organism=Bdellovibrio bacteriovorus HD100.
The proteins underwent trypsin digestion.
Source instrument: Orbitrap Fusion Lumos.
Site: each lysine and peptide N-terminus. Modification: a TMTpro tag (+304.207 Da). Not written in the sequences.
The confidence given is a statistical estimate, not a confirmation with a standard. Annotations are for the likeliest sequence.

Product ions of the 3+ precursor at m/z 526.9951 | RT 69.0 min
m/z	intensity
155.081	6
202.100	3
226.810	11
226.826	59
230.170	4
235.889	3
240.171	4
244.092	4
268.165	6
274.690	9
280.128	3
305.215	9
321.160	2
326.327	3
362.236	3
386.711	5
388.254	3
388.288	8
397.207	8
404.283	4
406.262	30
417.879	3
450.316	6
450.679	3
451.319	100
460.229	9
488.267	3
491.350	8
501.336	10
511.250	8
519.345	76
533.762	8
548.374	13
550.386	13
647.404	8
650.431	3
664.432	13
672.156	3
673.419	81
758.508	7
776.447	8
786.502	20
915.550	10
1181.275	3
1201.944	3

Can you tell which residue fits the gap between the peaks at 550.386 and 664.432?
It works out to 114.046, which fits asparagine (N) (residue mass 114.043).

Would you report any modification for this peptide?
No.

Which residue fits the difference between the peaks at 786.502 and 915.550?
Peak-to-peak difference 129.048; matches glutamate (E), residue mass 129.043.

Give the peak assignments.
451.319 → y1
673.419 → b4
519.345 → b2
406.262 → b1
786.502 → b5
550.386 → y2
664.432 → y3
915.550 → b6
501.336 → b2-H2O
305.215 → cleaved tag
491.350 → a2
397.207 → int(PGLE)
511.250 → int(PGLEN)
776.447 → y4-NH3
647.404 → y3-NH3
758.508 → a5
155.081 → int(PG)
268.165 → int(IPG)
244.092 → int(EN)

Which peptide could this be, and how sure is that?
TIPGLENVK
Match probability: 99%
Also possible: none in contention

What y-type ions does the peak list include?
y1, y2 and y3.

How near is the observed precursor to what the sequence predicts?
The m/z calculates to 526.9952, so the error is -0.2 ppm.

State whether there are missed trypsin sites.
None were missed.